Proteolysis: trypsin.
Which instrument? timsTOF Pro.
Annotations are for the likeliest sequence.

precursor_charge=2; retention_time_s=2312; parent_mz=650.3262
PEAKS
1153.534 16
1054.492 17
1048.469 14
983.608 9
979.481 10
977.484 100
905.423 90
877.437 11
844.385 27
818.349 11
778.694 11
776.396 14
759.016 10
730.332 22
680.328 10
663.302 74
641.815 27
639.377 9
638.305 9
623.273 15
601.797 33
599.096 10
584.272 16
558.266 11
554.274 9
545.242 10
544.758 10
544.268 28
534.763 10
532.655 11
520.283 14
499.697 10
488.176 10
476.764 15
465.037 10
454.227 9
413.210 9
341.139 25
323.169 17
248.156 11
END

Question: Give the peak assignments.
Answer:
ion	m/z
y_2	248.156
y_8	977.484
y_10^2	601.797
b_3	323.169
b_6	663.302
b_7	776.396
b_8	905.423
b_10	1153.534
y_9-H2O^2	544.268
y_9-NH3^2	544.758
precursor-NH3^2	641.815
internal PQD	341.139
internal PQDL	454.227
internal PQDLEF	730.332

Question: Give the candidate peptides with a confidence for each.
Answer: PPQPQDLEFTK
Reliability: 99%

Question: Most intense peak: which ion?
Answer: What appears at m/z 977.484 is y_8, namely the last 8 residues (PQDLEFTK), charge 1+.

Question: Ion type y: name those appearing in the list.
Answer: y2, y8 and y10.

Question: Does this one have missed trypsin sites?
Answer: No, none.